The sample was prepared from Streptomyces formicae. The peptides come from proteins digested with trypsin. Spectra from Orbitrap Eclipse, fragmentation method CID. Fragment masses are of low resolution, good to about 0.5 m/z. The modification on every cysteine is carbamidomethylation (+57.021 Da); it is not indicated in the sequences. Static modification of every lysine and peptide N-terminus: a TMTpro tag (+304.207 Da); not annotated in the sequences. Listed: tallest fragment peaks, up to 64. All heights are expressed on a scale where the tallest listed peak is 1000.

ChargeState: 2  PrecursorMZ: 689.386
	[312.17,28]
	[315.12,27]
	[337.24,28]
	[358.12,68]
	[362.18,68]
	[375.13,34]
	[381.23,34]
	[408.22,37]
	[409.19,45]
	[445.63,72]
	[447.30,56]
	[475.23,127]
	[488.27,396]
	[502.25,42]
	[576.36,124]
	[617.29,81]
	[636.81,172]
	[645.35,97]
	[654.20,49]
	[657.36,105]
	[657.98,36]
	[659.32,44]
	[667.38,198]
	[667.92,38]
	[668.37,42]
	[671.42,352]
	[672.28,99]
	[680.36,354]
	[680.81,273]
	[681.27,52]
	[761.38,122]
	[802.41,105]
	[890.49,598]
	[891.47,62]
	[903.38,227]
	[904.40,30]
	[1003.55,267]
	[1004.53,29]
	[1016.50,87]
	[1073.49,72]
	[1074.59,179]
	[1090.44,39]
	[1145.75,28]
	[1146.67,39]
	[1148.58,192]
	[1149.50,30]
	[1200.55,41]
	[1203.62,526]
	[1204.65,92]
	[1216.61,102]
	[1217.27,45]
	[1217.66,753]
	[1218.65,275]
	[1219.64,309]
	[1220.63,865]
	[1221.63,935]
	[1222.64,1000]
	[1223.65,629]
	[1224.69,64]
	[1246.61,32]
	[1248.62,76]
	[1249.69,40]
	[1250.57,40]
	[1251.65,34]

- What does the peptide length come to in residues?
  A total of 10 residues.

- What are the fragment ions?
  - 358.12: y(3)-NH3
- 362.18: b(1)
- 375.13: y(3)
- 447.30: a(2)
- 475.23: b(2)
- 488.27: y(4)
- 576.36: b(3)
- 617.29: y(5)
- 680.36: prec-H2O²⁺
- 761.38: b(5)
- 802.41: y(7)
- 890.49: b(6)
- 891.47: b(6) iso1
- 903.38: y(8)
- 904.40: y(8) iso1
- 1003.55: b(7)
- 1004.53: b(7) iso1
- 1016.50: y(9)
- 1074.59: b(8)
- 1203.62: b(9)
- 1204.65: b(9) iso1

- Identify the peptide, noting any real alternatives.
  GLTNAEIAER, high

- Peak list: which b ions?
  b1, b2, b3, b5, b6, b7, b8 and b9.

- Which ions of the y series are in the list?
  y3, y4, y5, y7, y8 and y9.

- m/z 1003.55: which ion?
  Ion b(7) is the peak at m/z 1003.55: the first 7 residues (GLTNAEI), charge 1+.

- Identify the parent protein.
  DNA-binding response regulator, LuxR family (KY5_4910, A0A291QEE1), residues 177 to 186.